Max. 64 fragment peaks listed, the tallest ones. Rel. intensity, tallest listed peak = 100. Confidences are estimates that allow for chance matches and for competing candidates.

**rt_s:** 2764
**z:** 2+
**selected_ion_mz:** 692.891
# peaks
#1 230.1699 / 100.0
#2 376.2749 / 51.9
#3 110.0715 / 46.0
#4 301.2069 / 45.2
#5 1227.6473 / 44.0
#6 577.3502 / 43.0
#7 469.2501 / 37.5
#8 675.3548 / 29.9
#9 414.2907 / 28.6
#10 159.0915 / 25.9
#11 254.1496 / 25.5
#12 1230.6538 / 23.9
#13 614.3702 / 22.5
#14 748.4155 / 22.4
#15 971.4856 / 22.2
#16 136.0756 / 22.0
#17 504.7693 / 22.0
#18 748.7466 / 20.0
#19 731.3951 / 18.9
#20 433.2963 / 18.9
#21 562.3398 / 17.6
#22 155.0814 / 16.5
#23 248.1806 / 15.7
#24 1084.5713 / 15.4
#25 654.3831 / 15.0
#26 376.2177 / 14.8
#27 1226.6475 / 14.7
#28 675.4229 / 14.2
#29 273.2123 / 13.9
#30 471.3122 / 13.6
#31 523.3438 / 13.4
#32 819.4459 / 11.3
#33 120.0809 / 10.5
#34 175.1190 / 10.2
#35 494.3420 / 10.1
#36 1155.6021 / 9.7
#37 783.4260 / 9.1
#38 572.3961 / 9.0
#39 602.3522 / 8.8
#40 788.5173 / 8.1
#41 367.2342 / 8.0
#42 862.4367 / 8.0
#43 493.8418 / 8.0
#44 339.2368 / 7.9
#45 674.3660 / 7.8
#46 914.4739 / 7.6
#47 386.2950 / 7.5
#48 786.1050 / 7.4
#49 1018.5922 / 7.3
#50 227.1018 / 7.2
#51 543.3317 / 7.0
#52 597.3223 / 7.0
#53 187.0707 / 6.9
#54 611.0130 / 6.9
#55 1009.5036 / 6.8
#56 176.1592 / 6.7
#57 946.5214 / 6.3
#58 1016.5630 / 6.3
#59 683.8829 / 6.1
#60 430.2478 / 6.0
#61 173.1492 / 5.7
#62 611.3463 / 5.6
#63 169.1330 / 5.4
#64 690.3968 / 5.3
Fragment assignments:
| m/z | ion |
|---|---|
| 230.1699 | whole tag |
| 376.2749 | y(1) |
| 301.2069 | b(1) |
| 414.2907 | b(2) |
| 971.4856 | y(6) |
| 731.3951 | b(5) |
| 1084.5713 | y(7) |
| 654.3831 | y(3) |
| 273.2123 | a(1) |
| 471.3122 | b(3) |
| 523.3438 | y(2) |
| 120.0809 | immonium F |
| 783.4260 | y(4) |
| 602.3522 | b(4) |
| 862.4367 | b(6) |
| 914.4739 | y(5) |
| 386.2950 | a(2) |
| 1009.5036 | b(7) |
| 683.8829 | precursor-H2O(2+) |
Possible peptides:
1. [+229.1629]-ALGMEMFK[+229.1629] (prob. 99%)
Theoretical neutral mass: 1383.7660 Da
Organism: Oceanidesulfovibrio marinus
Observed mass: 1383.767 Da

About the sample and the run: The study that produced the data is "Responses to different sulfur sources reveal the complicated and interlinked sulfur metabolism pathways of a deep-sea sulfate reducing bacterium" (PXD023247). Taxonomy: Oceanidesulfovibrio marinus. The sample: run type: fraction series; strain: CS1; material: cells. Proteolytic enzyme: trypsin. The mass spectrometer used was Q Exactive Plus, with HCD as the fragmentation method.